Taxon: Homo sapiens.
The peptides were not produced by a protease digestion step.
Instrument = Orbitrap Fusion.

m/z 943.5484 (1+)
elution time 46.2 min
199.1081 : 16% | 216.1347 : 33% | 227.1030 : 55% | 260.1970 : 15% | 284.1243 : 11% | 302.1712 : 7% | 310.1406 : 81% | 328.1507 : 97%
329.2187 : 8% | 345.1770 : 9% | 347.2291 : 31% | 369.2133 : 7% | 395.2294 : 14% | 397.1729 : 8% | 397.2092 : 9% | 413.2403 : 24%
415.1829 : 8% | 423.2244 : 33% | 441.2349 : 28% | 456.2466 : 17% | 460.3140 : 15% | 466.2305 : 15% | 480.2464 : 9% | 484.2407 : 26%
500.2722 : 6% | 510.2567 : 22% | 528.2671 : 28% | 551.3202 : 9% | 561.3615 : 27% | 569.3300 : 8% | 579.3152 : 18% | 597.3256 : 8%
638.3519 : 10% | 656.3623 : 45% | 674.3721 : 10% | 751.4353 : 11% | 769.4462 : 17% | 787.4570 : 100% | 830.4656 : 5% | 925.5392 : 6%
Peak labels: y2 at 260.20, internal TIS at 302.17, internal PET-18 at 310.14, internal PET at 328.15, y3-18 at 329.22, y3 at 347.23, internal PETI at 441.23, a5 at 456.25, y4 at 460.31, b5-18 at 466.23, b5 at 484.24, internal PETIS at 528.27, y5 at 561.36, a6 at 569.33, b6-18 at 579.32, b6 at 597.33, internal PETISK at 656.36, y7-18 at 769.45, y7 at 787.46, precursor-18 at 925.54
Suggested sequence: GVPETISKL
How sure: very strong
Next best: none
Modifications: none
Elemental formula: C42H74N10O14
Theoretical neutral mass: 942.5386 Da
Matched intensity: 66%
Cleavages seen: 5 of 8
Precursor neutral mass: 942.541 Da
Order not shown by the fragments: G1-V2, P3-E4, K8-L9